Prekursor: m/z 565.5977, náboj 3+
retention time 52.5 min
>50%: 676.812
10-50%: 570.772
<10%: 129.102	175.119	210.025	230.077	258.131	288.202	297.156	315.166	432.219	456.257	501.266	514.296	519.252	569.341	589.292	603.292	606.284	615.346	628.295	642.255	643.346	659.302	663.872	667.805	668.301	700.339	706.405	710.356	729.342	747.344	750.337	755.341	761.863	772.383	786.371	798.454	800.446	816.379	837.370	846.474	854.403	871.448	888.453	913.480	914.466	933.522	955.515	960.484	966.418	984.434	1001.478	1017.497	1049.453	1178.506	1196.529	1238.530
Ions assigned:
676.812,y13++
570.772,y11++
984.434,y10
668.301,y13-NH3++
761.863,y15++
837.370,y9
667.805,y13-H2O++
750.337,y8
230.077,b3
175.119,y1
519.252,y5
606.284,y6
1238.530,y12-NH3
603.292,internal PDRFS
966.418,y10-H2O
432.219,y4
Call: GDGIPDRFSGSSSGAER
Chance of being right: 99%
Formula: C68H107N23O28 | Calculated monoisotopic mass: 1693.7656 Da | Explained intensity: 60% | Cleavages seen: 11 of 16 | Protein match: Immunoglobulin lambda variable 4-69 (IGLV4-69, A0A075B6H9) | Protein positions: 79-95 | Precursor neutral mass: 1693.771 Da

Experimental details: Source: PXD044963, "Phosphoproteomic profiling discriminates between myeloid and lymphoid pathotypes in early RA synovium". The material is from Homo sapiens. The protease here was trypsin. Instrument of acquisition: Q Exactive.